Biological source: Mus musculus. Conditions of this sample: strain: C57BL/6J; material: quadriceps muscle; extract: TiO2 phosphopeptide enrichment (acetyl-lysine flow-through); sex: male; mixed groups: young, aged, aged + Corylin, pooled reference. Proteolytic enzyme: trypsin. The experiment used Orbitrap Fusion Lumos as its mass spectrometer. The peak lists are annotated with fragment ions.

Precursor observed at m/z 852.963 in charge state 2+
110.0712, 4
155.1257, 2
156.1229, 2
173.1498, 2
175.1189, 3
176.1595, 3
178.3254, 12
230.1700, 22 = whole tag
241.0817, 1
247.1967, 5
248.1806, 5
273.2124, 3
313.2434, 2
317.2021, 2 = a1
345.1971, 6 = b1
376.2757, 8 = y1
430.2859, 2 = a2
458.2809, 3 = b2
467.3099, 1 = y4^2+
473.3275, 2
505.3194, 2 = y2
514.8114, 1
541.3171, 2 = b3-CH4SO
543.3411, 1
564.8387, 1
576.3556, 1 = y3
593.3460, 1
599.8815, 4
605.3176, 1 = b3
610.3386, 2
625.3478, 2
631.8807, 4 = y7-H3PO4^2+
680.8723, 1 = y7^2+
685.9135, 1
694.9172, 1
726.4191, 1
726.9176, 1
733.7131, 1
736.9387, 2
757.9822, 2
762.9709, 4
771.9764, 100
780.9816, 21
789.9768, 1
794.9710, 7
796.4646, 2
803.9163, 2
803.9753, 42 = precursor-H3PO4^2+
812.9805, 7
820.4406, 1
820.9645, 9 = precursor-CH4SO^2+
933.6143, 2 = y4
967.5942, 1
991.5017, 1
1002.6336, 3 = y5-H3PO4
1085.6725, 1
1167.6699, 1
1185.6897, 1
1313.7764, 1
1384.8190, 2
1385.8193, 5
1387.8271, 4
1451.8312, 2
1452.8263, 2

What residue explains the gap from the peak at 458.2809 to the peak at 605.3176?
Gap: 147.0367 | Match: methionine (M) with oxidation | Residue mass: 147.0354

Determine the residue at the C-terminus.
Residue: lysine (K).

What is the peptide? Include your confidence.
[TMT6plex]-DLM[Oxidation]S[Phospho]K[TMT6plex]AEK[TMT6plex]
Match confidence: 99%

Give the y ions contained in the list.
y1, y2, y3, y4 and y7.

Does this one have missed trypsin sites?
The enzyme failed to cut after K5, giving a count of 1.